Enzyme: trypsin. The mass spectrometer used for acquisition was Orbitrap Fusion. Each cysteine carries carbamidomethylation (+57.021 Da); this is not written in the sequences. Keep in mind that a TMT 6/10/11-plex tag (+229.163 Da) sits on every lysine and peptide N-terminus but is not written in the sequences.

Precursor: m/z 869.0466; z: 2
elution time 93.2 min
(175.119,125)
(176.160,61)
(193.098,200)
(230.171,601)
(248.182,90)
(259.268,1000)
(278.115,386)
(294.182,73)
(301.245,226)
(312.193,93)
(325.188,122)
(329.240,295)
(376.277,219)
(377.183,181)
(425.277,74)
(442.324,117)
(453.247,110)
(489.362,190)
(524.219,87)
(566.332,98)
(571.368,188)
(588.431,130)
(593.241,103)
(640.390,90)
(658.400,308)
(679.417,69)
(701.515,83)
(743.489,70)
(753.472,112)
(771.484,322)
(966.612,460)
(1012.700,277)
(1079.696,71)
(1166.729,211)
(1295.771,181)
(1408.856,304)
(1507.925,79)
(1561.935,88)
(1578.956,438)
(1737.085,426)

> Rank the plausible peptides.
VIESIPVQQLLIR [99%]

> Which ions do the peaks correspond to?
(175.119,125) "y1"
(176.160,61) "n/a"
(193.098,200) "n/a"
(230.171,601) "whole tag"
(248.182,90) "n/a"
(259.268,1000) "n/a"
(278.115,386) "n/a"
(294.182,73) "n/a"
(301.245,226) "a1"
(312.193,93) "n/a"
(325.188,122) "int(PVQ)"
(329.240,295) "b1"
(376.277,219) "n/a"
(377.183,181) "n/a"
(425.277,74) "n/a"
(442.324,117) "b2"
(453.247,110) "int(PVQQ)"
(489.362,190) "n/a"
(524.219,87) "n/a"
(566.332,98) "int(PVQQL)"
(571.368,188) "b3"
(588.431,130) "n/a"
(593.241,103) "n/a"
(640.390,90) "b4-H2O"
(658.400,308) "b4"
(679.417,69) "int(PVQQLL)"
(701.515,83) "n/a"
(743.489,70) "a5"
(753.472,112) "b5-H2O"
(771.484,322) "b5"
(966.612,460) "y8"
(1012.700,277) "n/a"
(1079.696,71) "y9"
(1166.729,211) "y10"
(1295.771,181) "y11"
(1408.856,304) "y12"
(1507.925,79) "n/a"
(1561.935,88) "n/a"
(1578.956,438) "n/a"
(1737.085,426) "p"

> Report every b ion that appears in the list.
b1, b2, b3, b4 and b5.